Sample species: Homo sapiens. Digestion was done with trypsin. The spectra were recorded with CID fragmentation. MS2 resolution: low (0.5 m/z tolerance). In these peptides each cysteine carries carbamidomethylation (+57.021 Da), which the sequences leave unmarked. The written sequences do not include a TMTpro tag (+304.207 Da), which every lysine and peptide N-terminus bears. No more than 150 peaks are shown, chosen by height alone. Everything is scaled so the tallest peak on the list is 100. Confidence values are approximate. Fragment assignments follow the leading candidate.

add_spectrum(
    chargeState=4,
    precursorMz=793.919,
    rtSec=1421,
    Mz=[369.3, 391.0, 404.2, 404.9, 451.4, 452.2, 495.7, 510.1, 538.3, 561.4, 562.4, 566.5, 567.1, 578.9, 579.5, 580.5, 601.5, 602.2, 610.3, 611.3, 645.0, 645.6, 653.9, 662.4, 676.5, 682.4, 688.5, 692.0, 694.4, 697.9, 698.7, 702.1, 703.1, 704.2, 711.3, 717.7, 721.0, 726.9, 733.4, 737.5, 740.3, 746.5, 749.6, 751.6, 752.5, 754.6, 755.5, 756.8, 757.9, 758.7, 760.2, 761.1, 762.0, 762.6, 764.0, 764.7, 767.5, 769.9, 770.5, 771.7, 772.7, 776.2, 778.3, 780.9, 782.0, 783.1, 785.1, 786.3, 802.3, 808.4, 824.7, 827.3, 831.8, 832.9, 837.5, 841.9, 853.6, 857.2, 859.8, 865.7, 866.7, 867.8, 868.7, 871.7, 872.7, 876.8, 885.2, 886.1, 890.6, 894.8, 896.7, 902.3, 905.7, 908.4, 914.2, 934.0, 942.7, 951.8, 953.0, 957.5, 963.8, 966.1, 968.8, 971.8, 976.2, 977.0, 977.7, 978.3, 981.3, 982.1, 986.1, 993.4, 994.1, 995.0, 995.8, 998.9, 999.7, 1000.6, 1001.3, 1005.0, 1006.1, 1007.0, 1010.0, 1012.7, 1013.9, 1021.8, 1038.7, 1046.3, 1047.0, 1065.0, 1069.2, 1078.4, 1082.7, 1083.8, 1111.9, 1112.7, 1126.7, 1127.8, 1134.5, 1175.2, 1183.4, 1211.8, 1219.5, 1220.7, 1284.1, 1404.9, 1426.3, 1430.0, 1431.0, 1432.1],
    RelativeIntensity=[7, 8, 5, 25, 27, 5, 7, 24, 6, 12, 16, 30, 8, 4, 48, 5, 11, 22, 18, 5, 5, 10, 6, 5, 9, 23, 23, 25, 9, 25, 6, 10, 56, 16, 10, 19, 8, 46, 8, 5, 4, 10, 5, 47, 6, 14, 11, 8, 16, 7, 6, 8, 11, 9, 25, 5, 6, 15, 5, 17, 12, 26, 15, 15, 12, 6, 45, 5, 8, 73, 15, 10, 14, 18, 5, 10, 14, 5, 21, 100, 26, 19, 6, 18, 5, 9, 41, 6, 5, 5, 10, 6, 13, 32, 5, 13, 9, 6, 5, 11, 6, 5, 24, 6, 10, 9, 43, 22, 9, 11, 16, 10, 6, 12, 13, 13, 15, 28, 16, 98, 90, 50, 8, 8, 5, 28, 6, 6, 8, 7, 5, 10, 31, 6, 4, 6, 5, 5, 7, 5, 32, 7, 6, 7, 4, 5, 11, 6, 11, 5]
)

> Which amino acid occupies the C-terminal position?
Residue: lysine (K).

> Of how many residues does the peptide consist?
23 amino acid residues.

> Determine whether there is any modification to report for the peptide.
No.

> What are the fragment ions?
b21^3+ at 865.7, b19^3+ or b2 at 808.4, b8^2+ at 703.1, y2 at 579.5, y4 at 751.6, b17^3+ at 726.9, b15^2+ at 977.7, y15^2+ at 885.2, y21^2+ at 1183.4, b22^3+ at 908.4, y7 at 1082.7, b5^2+ at 566.5, y18^2+ at 1021.8, y1 at 451.4, b2^2+ at 404.9, b4^2+ at 510.1, b6^2+ at 602.2, y2-NH3 at 562.4, y17^2+ at 986.1, y12^2+ at 754.6, y6 at 995.8, b3 or b13^2+ at 905.7, y2-H2O or y14^3+ at 561.4, y19^2+ at 1078.4, b7^2+ at 645.6, y11^2+ at 711.3, y16^2+ at 942.7, y3-H2O at 676.5, b19^2+ at 1211.8, b16^2+ at 1046.3, y7 13C at 1083.8, y4 13C at 752.5, y2 13C at 580.5, b1 at 737.5, b8 at 1404.9

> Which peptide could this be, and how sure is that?
KAPLLASDSSSSGGSHSEDGDQK - secure, 99%

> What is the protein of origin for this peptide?
Serine/threonine-protein phosphatase 6 regulatory subunit 2 (PPP6R2, O75170), residues 814 to 836.

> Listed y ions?
y1, y2, y4, y6, y7, y11, y12, y15, y16, y17, y18, y19 and y21.

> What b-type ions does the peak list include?
b1, b2, b4, b5, b6, b7, b8, b15, b16, b17, b19, b21 and b22.